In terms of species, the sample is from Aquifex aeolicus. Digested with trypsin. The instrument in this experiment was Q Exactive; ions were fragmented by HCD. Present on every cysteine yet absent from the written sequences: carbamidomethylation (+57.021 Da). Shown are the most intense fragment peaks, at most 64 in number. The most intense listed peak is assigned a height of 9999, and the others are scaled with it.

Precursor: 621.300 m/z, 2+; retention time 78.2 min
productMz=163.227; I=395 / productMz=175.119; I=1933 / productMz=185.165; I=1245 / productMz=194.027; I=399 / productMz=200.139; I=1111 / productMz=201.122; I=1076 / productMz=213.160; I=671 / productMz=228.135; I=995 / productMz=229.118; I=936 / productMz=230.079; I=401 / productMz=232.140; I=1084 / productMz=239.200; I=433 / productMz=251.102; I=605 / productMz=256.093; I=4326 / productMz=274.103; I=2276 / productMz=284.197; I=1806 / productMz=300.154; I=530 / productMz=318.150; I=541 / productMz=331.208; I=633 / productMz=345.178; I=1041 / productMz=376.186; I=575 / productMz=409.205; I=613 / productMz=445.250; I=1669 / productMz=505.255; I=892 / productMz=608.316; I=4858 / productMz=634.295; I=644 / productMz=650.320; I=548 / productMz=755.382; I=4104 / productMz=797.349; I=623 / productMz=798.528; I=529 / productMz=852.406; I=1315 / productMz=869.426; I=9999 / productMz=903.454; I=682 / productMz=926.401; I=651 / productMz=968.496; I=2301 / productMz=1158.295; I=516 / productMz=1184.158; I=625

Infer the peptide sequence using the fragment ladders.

The precursor at m/z 621.300, charge 2+, has a neutral mass of 1240.585 Da.

y ladder from the C-terminus, baseline water + proton = 19.018:
y1 175.119: +156.101 = R
y2 232.140: +57.021 = G
y3 331.208: +99.068 = V
y4 445.250: +114.042 = N
y5 608.316: +163.066 = Y
y6 755.382: +147.066 = F
y7 869.426: +114.044 = N
y8 968.496: +99.070 = V
From: last y ion; to: whole peptide (MH+); difference: 273.10 = tentatively C(+57.02) + L/I, or S + W, order unknown

b ladder, read from the N-terminal end, beginning with a proton (1.007):
b ion 274.103: +273.096 = tentatively C(+57.02) + L/I, or S + W, order unknown
b ion 797.349: +523.246 = a stretch that the mass alone does not identify

Reading, N- to C-terminus: <gap 273.096>VNFYNVGR (unresolved stretches are given as masses).

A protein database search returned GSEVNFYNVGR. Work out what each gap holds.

Gap 273.096 -> GSE (273.096)
Calculated mass 1240.584 Da; observed 1240.585 Da.

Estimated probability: 99%
Annotated peaks: 175.119: y1; 201.122: EV-28 internal; 229.118: EV internal; 232.140: y2; 256.093: b3-18; 274.103: b3; 331.208: y3; 445.250: y4; 608.316: y5; 755.382: y6; 797.349: b7; 852.406: y7-17; 869.426: y7; 968.496: y8